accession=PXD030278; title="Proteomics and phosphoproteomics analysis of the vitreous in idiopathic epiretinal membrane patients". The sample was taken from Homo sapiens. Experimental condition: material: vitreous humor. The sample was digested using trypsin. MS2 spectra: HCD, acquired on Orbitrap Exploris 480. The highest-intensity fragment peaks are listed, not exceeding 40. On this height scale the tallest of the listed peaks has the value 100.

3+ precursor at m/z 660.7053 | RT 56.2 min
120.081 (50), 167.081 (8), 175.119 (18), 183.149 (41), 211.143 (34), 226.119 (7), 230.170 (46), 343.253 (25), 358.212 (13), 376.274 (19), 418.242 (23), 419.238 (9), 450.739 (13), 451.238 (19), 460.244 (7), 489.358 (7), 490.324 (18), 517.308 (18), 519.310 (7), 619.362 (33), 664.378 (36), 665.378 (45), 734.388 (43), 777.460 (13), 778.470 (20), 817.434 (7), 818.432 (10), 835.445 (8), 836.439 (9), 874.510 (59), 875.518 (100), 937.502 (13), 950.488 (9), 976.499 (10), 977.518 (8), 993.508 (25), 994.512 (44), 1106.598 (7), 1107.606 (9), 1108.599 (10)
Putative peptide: [TMT6plex]-IFEDTTGLPLFVGSVR
Confidence in the match: firm, 99%
Theoretical neutral mass: 1979.0931 Da
Error: +0.5 ppm
Explained intensity: 58%
Cleavages seen: 12 of 15
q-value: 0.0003
Protein: Alpha-2-antiplasmin (SERPINF2, P08697)
Protein's organism: Homo sapiens
Neutral mass: 1979.094 Da
Annotation:
mz,ion
175.12,y_1
418.24,y_4
517.31,y_5
664.38,y_6
777.46,y_7
874.51,y_8
343.25,b_1
490.32,b_2
619.36,b_3
734.39,b_4
835.45,b_5
993.51,b_7
1106.60,b_8
817.43,b_5-H2O
183.15,int(LP-CO)
211.14,int(LP)
358.21,int(PLF)
120.08,imm. F
230.17,intact tag
1107.61,b_8 M+1